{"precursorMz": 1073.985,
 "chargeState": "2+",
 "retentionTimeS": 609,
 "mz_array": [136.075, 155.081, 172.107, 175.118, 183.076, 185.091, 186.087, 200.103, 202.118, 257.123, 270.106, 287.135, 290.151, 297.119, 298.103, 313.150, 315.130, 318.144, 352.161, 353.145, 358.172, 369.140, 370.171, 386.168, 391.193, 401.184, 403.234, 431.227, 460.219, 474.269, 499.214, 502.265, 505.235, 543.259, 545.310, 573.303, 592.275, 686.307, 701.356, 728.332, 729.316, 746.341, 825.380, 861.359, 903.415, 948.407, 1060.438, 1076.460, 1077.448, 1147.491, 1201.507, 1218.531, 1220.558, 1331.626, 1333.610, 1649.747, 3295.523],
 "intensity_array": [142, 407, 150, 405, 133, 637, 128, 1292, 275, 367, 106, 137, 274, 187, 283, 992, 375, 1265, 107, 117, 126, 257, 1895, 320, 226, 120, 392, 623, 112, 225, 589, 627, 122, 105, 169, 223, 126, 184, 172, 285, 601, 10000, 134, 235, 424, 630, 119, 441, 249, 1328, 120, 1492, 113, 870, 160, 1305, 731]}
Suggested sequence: (ac)-AAQGEPGYLAAQSDPGSNSER (almost certain)
Mods: acetylation on the N-terminus
Molecular formula: C88H135N27O36
Neutral mass: 2145.955 Da
Identified fragments:
- immonium Y, 136.075
- int PG, 155.081
- int AQ-CO, 172.107
- y1, 175.118
- b2, 185.091
- int QG, 186.087
- int AQ, 200.103
- int AQG, 257.123
- int DPG, 270.106
- y2-NH3, 287.135
- int QGE-H2O, 297.119
- b3, 313.150
- int QGE, 315.130
- int PGY, 318.144
- b4-H2O, 352.161
- b4-NH3, 353.145
- int AAQS, 358.172
- b4, 370.171
- int AQGE, 386.168
- y3, 391.193
- int PGYL, 431.227
- b5, 499.214
- int PGYLA, 502.265
- y4, 505.235
- int PGYLAA, 573.303
- y7-H2O, 728.332
- y7-NH3, 729.316
- y7, 746.341
- y8, 861.359
- y9, 948.407
- y10, 1076.460
- y11, 1147.491
- y12-NH3, 1201.507
- y12, 1218.531
- y13, 1331.626

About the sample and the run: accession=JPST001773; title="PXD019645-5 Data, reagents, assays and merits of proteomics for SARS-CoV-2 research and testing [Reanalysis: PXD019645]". Enzyme: trypsin. Instrument: Orbitrap Fusion Lumos.